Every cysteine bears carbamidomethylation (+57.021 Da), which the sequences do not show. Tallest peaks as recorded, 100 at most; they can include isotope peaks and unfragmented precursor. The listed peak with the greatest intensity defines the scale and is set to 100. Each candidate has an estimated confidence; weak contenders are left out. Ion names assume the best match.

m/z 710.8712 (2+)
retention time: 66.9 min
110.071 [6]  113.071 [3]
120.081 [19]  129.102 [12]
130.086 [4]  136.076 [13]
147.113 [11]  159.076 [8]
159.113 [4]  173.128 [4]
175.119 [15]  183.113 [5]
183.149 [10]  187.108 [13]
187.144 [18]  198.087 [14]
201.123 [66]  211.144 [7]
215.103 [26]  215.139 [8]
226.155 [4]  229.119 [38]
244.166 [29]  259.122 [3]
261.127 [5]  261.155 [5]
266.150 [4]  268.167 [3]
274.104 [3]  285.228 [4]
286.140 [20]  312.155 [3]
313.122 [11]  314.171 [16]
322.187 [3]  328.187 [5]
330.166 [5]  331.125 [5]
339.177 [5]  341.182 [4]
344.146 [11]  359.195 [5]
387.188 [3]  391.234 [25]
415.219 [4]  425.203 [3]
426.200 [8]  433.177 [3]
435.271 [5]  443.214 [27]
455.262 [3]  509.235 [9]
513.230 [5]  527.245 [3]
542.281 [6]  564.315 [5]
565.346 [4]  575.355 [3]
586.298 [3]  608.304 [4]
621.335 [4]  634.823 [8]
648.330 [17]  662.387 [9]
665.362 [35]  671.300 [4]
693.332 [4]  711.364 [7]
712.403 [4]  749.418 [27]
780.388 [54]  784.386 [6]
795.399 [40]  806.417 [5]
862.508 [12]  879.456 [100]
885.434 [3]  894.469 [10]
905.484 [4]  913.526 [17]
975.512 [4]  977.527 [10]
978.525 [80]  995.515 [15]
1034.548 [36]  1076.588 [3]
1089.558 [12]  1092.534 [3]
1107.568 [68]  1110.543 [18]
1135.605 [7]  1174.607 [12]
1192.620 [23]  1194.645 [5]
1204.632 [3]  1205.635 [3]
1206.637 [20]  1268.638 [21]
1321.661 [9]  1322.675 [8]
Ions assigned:
mz,ion
175.119,y1 +R
322.187,y2 +F
435.271,y3 +L
564.315,y4 +E
665.362,y5 +T
780.388,y6 +D
879.456,y7 +V
978.525,y8 +V
1107.568,y9 +E
1206.637,y10 +V
1321.661,y11 +D
215.103,b2 +VD
314.171,b3 +V
443.214,b4 +E
542.281,b5 +V
648.330,y5-NH3
1089.558,y9-H2O
425.203,b4-H2O
187.108,a2
415.219,a4
201.123,internal VE-CO
229.119,internal VE
328.187,internal VEV
344.146,internal DVE
120.081,imm. F
1322.675,y11 iso1
Call: VDVEVVDTELFR
Probability: 99%
Modifications: none | Theoretical neutral mass: 1419.7246 Da | Mass error: +2.3 ppm | Share of listed intensity explained: 51% | Cleavages seen: 11 of 11 | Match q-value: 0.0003 | Observed mass: 1419.728 Da

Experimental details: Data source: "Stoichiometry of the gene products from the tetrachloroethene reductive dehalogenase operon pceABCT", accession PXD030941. Proteins were cut into peptides with trypsin. The measurements were made on Orbitrap Exploris 480.